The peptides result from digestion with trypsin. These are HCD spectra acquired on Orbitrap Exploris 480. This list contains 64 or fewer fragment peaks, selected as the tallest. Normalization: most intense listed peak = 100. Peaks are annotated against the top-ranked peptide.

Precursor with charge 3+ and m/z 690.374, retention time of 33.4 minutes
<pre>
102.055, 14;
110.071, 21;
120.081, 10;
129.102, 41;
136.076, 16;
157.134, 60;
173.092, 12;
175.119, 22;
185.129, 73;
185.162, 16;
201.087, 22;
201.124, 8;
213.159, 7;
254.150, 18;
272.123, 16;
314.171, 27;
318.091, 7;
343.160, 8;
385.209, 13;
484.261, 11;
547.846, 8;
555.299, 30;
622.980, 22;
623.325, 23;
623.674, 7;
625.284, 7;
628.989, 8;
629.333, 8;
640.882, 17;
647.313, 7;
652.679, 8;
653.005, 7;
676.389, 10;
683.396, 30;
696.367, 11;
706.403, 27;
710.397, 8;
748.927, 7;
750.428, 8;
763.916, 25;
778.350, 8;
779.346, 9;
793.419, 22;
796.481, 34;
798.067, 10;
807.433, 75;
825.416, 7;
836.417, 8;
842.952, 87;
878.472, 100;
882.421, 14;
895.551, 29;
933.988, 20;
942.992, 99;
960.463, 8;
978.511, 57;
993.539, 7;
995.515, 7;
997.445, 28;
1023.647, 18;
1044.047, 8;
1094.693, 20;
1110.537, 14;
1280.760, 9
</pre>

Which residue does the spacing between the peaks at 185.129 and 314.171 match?
A difference of 129.042 is observed; it matches glutamate (E), residue mass 129.043.

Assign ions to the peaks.
y1+ +R = 175.119, y4+ +TAH = 484.261, y5+ +A = 555.299, y6+ +K = 683.396, y7+ +I = 796.481, y8+ +V = 895.551, y9+ +K = 1023.647, y10++ +A = 547.846, y11+ +W = 1280.760, y11++ = 640.882, y12++ +M = 706.403, y13++ +D = 763.916, y14++ +S = 807.433, y15++ +A = 842.952, y16++ +A = 878.472, y17++ +E = 942.992, y18++ +A = 978.511, y18+++ = 652.679, b2+ +LA = 185.129, b3+ +E = 314.171, b4+ +A = 385.209, b15++ = 793.419, y17-H2O++ = 933.988, a2+ = 157.134, int(AT) = 173.092, int(AE) = 201.087, int(VI) = 213.159, int(AEA) = 272.123, int(AEAA) = 343.160, E immonium = 102.055, H immonium = 110.071

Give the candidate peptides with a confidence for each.
LAEAASDMWAKVIKATAHR - 0.99
Likely co-fragmented peptide: GTLLDGTVFDDTK/2 at m/z 691.35, with y5+ = 625.284, y8+ = 882.421, y9+ = 997.445, y10+ = 1110.537